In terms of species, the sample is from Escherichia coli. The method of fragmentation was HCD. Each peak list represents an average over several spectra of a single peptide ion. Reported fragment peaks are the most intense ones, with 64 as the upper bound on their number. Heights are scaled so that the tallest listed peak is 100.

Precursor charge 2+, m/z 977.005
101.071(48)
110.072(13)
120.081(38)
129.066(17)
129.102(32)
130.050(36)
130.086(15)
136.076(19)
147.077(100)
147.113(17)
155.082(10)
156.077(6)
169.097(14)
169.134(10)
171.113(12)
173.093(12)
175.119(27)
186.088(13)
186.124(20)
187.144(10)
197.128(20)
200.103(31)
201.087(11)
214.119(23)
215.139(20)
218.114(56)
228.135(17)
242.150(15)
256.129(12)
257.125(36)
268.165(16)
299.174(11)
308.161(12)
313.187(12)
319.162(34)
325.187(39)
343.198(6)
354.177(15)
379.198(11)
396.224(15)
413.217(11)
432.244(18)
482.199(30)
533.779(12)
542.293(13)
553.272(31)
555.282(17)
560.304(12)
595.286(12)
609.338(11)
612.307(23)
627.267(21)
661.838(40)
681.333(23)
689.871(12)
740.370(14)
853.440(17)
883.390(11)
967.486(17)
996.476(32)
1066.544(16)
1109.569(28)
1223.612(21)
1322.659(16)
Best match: AGQPAQQSDLINVAQLTAQ (very strong, 99%)
Modified residues: none | Explained intensity: 65% | Bond coverage: 15 of 18 | Protein: Phosphoglucomutase (pgm, P36938) | Protein positions: 7-25 | Protein's organism: Escherichia coli
Peak identities: 101.07 a2, 129.07 b2, 130.05 y1-NH3, 147.08 y1, 155.08 internal TA-H2O, 169.10 internal PA, 171.11 internal VA, 173.09 internal TA, 186.09 internal GQ, 186.12 internal NV-CO, 187.14 internal LT-CO, 197.13 internal LT-H2O, 200.10 y2-H2O, 201.09 y2-NH3, 214.12 internal NV, 215.14 internal LT, 218.11 y2, 228.14 internal IN, 242.15 internal QL, 257.13 b3, 299.17 internal VAQ, 313.19 internal AQL, 319.16 y3, 325.19 internal QLT-H2O, 343.20 internal QLT, 354.18 b4, 413.22 internal NVAQ, 432.24 y4, 542.29 y5-H2O, 553.27 b6, 560.30 y5, 627.27 internal PAQQSD, 681.33 b7, 883.39 b9, 996.48 b10, 1109.57 b11, 1223.61 b12, 1322.66 b13